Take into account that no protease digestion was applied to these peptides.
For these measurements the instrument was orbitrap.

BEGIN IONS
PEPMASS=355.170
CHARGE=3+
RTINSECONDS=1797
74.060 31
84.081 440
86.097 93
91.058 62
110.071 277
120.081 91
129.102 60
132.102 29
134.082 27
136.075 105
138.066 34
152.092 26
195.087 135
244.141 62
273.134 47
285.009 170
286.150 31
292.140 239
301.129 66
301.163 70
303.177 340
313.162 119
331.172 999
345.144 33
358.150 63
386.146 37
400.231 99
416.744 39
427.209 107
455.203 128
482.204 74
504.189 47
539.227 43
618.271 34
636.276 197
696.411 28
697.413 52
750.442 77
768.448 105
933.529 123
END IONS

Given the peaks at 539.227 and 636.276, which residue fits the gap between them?
Peak-to-peak difference 97.049; matches proline (P), residue mass 97.053.

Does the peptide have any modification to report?
Negative.

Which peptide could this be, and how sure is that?
RSSPPGHYY
Match confidence: very strong
Close rivals: none

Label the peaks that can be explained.
- immonium H, 110.071
- immonium Y, 136.075
- int GH, 195.087
- b2+, 244.141
- int HY-CO, 273.134
- int PGH, 292.140
- int HY, 301.129
- a3+, 303.177
- b3-H2O+, 313.162
- b3+, 331.172
- y2+, 345.144
- int GHY, 358.150
- int PGHY, 455.203
- y3+, 482.204
- y4+, 539.227
- y5+, 636.276

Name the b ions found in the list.
b2 and b3.

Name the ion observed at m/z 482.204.
You are looking at y3+ at m/z 482.204, which corresponds to the last 3 residues (HYY), charge 1+.

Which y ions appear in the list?
y2, y3, y4 and y5.